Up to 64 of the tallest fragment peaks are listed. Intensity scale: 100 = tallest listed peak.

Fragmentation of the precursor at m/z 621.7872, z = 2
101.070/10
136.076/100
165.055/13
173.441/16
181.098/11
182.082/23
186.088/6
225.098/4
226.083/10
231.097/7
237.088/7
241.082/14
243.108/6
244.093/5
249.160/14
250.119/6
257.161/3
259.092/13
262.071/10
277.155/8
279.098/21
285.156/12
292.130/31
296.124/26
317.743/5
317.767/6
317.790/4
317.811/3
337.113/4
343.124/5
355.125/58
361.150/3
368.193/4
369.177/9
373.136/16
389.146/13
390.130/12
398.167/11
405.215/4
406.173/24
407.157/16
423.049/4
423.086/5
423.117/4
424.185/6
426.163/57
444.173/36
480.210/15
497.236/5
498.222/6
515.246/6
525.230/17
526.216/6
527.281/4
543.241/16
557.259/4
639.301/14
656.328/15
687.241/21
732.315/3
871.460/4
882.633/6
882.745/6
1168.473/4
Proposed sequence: EENAVLYQNY
Match probability: 0.99
Mods: none; Explained intensity: 71%; Cleavages seen: 8 of 9; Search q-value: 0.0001; Protein match: Rho guanine nucleotide exchange factor 26 (ARHGEF26, Q96DR7); Residues: 374-383; Precursor neutral mass: 1241.560 Da
Peak identities: immonium Q = 101.07; immonium Y = 136.08; y1 = 182.08; NA internal = 186.09; EN-H2O internal = 226.08; a2 = 231.10; b2-H2O = 241.08; QN internal = 243.11; EN internal = 244.09; LY-CO internal = 249.16; b2 = 259.09; LY internal = 277.16; y2-NH3 = 279.10; NAV internal = 285.16; YQ internal = 292.13; y2 = 296.12; b3-H2O = 355.13; b3 = 373.14; LYQ internal = 405.22; y3-H2O = 406.17; y3-NH3 = 407.16; y3 = 424.19; b4-H2O = 426.16; b4 = 444.17; a5 = 515.25; b5-H2O = 525.23; b5-NH3 = 526.22; b5 = 543.24; b6-NH3 = 639.30; b6 = 656.33

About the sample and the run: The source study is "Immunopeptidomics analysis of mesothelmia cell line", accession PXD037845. The sample analysed here came from Homo sapiens. The experiment did not involve protease digestion of the sample. Tandem mass spectra were obtained on Orbitrap Fusion.